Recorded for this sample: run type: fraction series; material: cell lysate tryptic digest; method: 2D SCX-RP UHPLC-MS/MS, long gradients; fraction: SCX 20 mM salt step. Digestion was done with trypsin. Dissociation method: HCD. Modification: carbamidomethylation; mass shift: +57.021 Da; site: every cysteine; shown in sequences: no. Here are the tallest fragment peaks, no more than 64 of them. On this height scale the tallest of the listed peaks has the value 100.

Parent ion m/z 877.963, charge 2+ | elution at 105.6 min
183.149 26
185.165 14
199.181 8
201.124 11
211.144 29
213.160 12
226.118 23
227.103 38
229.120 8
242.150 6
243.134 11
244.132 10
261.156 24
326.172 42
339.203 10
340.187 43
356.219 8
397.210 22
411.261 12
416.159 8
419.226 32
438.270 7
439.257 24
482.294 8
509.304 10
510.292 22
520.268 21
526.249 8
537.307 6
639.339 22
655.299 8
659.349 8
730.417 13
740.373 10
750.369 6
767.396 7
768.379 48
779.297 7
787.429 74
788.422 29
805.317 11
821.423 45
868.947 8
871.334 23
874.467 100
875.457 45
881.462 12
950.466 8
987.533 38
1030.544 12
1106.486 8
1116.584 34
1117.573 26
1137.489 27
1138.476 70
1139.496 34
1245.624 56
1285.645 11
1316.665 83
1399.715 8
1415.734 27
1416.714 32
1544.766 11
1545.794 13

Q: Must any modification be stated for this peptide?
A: Yes, the peptide bears deamidation on Q3.

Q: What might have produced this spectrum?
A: LPQ[Deamidated]VAEEISGPLTSANK
How sure: 0.99
Could also be: none close

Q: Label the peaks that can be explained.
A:
183.149	a2
201.124	internal-IS
211.144	b2
227.103	internal-PQ[Deamidated]
229.120	internal-Q[Deamidated]V
243.134	internal-EI
244.132	y2-NH3
261.156	y2
326.172	internal-PQ[Deamidated]V
340.187	b3
397.210	internal-PQ[Deamidated]VA
411.261	a4
419.226	y4
439.257	b4
482.294	a5
510.292	b5
520.268	y5
526.249	internal-PQ[Deamidated]VAE
639.339	b6
730.417	y7
750.369	b7-H2O
768.379	b7
787.429	y8
821.423	y16++
868.947	prec-H2O++
874.467	y9
881.462	b8
950.466	b9-H2O
987.533	y10
1116.584	y11
1245.624	y12
1316.665	y13
1415.734	y14
1544.766	y15

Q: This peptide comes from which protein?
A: Flotillin-1 (FLOT1, O75955), residues 361 to 377.

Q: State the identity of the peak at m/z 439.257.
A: What appears at m/z 439.257 is b4, namely the first 4 residues (LPQV), charge 1+.

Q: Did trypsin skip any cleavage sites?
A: No.

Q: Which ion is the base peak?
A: The peak at m/z 874.467 comes from y9, that is, the last 9 residues (SGPLTSANK), charge 1+.